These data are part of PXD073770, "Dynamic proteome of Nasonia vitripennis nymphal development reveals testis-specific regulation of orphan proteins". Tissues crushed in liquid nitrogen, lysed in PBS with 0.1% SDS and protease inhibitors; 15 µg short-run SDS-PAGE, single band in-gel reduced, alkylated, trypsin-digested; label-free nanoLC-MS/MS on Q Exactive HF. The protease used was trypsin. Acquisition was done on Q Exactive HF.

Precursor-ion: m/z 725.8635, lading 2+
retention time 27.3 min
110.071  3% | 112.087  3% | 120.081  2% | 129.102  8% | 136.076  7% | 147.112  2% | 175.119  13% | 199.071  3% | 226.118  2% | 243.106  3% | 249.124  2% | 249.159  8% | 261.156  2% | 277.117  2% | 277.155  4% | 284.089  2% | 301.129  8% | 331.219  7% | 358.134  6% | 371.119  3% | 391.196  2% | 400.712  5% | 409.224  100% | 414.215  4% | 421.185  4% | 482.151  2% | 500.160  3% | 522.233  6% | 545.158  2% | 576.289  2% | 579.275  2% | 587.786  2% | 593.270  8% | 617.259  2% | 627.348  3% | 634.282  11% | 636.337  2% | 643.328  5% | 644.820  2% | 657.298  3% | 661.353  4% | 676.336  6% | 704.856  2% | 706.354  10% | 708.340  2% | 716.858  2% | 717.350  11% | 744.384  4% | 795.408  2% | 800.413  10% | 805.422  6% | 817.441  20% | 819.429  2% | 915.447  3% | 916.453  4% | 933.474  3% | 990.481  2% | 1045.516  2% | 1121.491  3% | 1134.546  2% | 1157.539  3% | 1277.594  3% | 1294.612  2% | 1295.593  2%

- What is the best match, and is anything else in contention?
  - YLNQDPQFNRR (99%)

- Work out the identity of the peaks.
  imm(R-NH3) 112.09, imm(F) 120.08, imm(Y) 136.08, y1 175.12, internal-PQ 226.12, internal-NQ 243.11, a2 249.16, b2 277.16, y2 331.22, internal-NQD 358.13, b3 391.20, y6-NH3++ 400.71, y6++ 409.22, y9-NH3++ 579.28, y9++ 587.79, b5-NH3 617.26, b5 634.28, internal-PQFNR 643.33, precursor-H2O++ 716.86, precursor-NH3++ 717.35, y6-NH3 800.41, y6 817.44, y7-NH3 915.45, y9-NH3 1157.54
Further peaks fit a co-eluting peptide: YHIQDTTFDRR, 2+, precursor 726.36. Ions: b2 301.13, b3 414.22, b5 657.30, y6 795.41, b9 1121.49, b10 1277.59